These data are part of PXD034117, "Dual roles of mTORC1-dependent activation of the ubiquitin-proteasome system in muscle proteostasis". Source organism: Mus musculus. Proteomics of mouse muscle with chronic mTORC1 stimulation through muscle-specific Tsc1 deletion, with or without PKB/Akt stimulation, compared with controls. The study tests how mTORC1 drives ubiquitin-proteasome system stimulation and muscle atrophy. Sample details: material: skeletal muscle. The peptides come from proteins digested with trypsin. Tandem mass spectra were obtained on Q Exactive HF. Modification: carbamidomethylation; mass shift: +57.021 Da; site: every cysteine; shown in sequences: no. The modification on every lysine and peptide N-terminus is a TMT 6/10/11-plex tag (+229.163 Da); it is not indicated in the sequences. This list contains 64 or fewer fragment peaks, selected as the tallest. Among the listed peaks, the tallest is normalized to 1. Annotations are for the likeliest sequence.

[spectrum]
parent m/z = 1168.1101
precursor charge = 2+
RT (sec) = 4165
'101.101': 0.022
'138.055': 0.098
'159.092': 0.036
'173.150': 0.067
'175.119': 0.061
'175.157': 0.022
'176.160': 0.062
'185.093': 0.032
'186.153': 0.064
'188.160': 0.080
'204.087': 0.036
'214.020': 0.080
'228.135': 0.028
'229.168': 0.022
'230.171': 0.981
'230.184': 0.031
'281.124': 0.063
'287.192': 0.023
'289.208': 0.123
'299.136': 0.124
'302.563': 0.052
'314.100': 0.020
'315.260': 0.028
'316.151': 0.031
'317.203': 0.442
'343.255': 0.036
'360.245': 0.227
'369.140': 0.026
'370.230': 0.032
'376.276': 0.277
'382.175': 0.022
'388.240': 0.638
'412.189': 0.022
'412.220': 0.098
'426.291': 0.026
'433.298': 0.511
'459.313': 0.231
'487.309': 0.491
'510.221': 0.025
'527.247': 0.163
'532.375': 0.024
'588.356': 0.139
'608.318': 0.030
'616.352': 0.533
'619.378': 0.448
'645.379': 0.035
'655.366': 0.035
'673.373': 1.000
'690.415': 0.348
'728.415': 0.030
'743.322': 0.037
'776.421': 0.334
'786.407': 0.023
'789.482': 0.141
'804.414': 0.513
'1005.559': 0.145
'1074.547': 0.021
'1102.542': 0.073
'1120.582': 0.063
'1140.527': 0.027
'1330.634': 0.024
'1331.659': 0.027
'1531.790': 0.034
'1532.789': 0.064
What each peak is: 376.276 (y(1) +K), 433.298 (y(2) +G), 619.378 (y(3) +W), 690.415 (y(4) +A), 789.482 (y(5) +V), 1005.559 (y(7) +SE), 1120.582 (y(8) +D), 1531.790 (y(12)), 317.203 (b(1) +S), 388.240 (b(2) +A), 487.309 (b(3) +V), 616.352 (b(4) +E), 673.373 (b(5) +G), 804.414 (b(6) +M), 1102.542 (b(9) +PSN), 370.230 (b(2)-H2O), 655.366 (b(5)-H2O), 786.407 (b(6)-H2O), 289.208 (a(1)), 360.245 (a(2)), 459.313 (a(3)), 588.356 (a(4)), 645.379 (a(5)), 776.421 (a(6)), 1074.547 (a(9)), 185.093 (internal-PS), 228.135 (internal-NL), 281.124 (internal-PSN-H2O), 299.136 (internal-PSN), 316.151 (internal-LDS), 412.220 (internal-PSNL), 527.247 (internal-PSNLD), 159.092 (imm(W)), 230.171 (cleaved tag)
ID: SAVEGMPSNLDSEVAWGK
Chance of being right: 99%
Other contenders: n/a
Elemental formula: C96[13C]8H165N23[15N]2O33S
Monoisotopic mass: 2334.1931 Da
Mass error: +5.4 ppm
Intensity explained: 88%
Backbone bonds with an ion: 14 of 17
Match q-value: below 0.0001
Protein: Dystrophin (Dmd, P11531)
Protein positions: 1600-1617
Residues the ladder does not order: P7-N9, S12-E13